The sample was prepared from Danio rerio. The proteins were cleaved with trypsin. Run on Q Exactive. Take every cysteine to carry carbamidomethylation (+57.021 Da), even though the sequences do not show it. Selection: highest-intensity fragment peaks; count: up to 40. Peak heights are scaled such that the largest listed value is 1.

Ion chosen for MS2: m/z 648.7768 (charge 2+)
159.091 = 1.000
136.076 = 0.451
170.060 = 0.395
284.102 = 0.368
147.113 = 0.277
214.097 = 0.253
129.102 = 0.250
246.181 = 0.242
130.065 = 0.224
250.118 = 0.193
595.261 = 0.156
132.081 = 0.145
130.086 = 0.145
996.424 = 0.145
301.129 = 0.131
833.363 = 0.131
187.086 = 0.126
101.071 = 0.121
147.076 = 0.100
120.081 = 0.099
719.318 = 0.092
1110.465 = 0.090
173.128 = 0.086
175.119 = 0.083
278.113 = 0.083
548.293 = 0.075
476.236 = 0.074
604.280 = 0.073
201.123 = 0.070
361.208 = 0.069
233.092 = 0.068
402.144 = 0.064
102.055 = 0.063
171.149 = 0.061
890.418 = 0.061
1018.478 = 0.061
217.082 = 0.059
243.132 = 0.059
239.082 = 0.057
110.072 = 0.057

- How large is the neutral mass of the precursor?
  1295.539 Da, from (m/z − 1.00728) × 2.

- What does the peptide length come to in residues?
  The peptide has 10 residues.

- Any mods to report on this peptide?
  No, nothing to report.

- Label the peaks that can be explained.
  101.071 [immonium Q] | 129.102 [y1-H2O] | 130.086 [y1-NH3] | 136.076 [immonium Y] | 147.113 [y1] | 159.091 [immonium W] | 246.181 [y2] | 250.118 [NY-CO internal] | 278.113 [NY internal] | 284.102 [b2-NH3] | 301.129 [b2] | 361.208 [y3] | 476.236 [y4] | 719.318 [y6] | 833.363 [y7] | 996.424 [y8] | 1110.465 [y9]

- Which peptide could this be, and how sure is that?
  WNYNDQDDVK
How sure: almost certain, 99%

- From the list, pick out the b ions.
  b2.

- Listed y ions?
  y1, y2, y3, y4, y6, y7, y8 and y9.

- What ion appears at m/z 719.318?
  The peak at m/z 719.318 is assigned to y6, which represents the last 6 residues (DQDDVK), charge 1+.

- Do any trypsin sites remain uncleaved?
  No missed sites.